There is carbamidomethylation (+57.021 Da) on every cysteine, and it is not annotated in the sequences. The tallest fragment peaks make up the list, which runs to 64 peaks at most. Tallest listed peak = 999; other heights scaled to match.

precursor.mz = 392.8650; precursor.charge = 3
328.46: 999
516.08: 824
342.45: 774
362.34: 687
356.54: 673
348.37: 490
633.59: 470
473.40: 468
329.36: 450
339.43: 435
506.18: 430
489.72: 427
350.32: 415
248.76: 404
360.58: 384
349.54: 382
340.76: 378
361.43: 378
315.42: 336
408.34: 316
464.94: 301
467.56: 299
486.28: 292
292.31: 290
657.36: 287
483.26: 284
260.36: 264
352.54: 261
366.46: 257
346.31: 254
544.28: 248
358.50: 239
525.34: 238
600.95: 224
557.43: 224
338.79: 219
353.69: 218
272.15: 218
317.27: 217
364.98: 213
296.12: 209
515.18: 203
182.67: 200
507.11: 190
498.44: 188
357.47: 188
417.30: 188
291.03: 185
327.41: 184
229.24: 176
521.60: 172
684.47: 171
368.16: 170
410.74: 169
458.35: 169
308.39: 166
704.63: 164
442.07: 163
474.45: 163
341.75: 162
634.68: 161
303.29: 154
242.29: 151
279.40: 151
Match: FY[Phospho]EIARK[Acetyl]K (probable)
Modified residues: phosphorylation on Y2 and acetylation on K7
Molecular formula: C52H82N13O16P
Intensity explained: 11%
Backbone bonds with an ion: 4 of 7
Measured neutral mass: 1175.573 Da
Order taken from the database: F1-E3, R6-K7
Peak annotations: 317.27 y(2) or b(4)++, 473.40 y(3), 474.45 y(3) M+1, 516.08 b(7)++, 544.28 y(4), 657.36 y(5)

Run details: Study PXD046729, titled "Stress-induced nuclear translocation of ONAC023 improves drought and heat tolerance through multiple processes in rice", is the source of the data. Organism(s): Oryza sativa. Experimental condition: strain: Zhonghua 11 (japonica); material: seedlings; extract: anti-FLAG immunoprecipitation, in-gel trypsin digest. Data acquired on LTQ Orbitrap Velos. MS2 resolution: low (0.5 m/z tolerance).